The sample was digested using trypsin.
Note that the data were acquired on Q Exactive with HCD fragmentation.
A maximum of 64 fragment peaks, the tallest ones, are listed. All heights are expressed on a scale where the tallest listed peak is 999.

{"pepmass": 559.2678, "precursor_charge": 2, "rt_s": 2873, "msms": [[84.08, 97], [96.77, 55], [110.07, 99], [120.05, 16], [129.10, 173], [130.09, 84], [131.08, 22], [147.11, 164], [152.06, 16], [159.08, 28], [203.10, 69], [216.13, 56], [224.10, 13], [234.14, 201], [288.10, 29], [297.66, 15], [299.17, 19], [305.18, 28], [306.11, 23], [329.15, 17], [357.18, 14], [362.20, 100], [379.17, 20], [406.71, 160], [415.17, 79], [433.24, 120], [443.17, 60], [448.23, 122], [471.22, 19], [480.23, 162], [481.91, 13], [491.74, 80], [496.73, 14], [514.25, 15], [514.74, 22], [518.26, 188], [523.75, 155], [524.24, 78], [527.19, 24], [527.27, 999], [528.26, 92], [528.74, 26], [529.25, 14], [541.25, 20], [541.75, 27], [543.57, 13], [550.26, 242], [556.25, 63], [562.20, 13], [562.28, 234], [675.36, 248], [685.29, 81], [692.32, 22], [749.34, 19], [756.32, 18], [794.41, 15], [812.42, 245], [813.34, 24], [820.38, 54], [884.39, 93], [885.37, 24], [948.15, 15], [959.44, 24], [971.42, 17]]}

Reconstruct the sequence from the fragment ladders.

Precursor neutral mass is 1116.521 Da (m/z 559.2678, charge state 2+).

y-ion ladder, read starting at the C-terminus, from H2O plus a proton (19.018):
y1 147.11: +128.09 = K
y2 234.14: +87.03 = S
y3 305.18: +71.04 = A
y4 362.20: +57.02 = G
y5 433.24: +71.04 = A
y6 562.28: +129.04 = E
y7 675.36: +113.08 = L/I
y8 812.42: +137.06 = H
y9 959.44: +147.02 = M(+15.99)
MH+ exceeds the last y ion by 158.09, corresponding to tentatively A + S, or G + T, order unknown

Reading from the N-terminal end, the b series starts at a proton (1.007):
b2 159.08: +158.07 = tentatively A + S, or G + T, order unknown
b3 306.11: +147.03 = M(+15.99)
b4 443.17: +137.06 = H
b5 556.25: +113.08 = L/I
b6 685.29: +129.04 = E
b7 756.32: +71.03 = A
b? 884.39: +128.07 = tentatively Q, or A + G, order unknown
b? 971.42: +87.03 = S
Remainder from the last b ion to MH+ minus water: 128.10 = K

Together the steps give [158.07 Da]M(+15.99)HLEAGASK, with each open stretch written as its mass. I and L are not distinguished.

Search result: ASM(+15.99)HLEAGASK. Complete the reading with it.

158.07: AS, 158.069 by calculation
The peptide's calculated mass is 1116.523 Da.

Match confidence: 99%
Annotated peaks:
Imm-K-NH3	84.08
Imm-H	110.07
y1-H2O	129.10
y1-NH3	130.09
a2	131.08
y1	147.11
b2	159.08
y2-H2O	216.13
y2	234.14
b3-H2O	288.10
y3	305.18
b3	306.11
y4	362.20
b4-CH4SO	379.17
y8^2	406.71
a4	415.17
y5	433.24
b4	443.17
y9-CH4SO^2	448.23
y9-H2O^2	471.22
y9^2	480.23
y10-CH4SO^2	491.74
y10-H2O^2	514.74
y10^2	523.75
parent-CH4SO^2	527.27
parent-H2O^2	550.26
b5	556.25
y6	562.28
y7	675.36
b6	685.29
b7	756.32
y8-H2O	794.41
y8	812.42
b9	884.39
y9	959.44
b10	971.42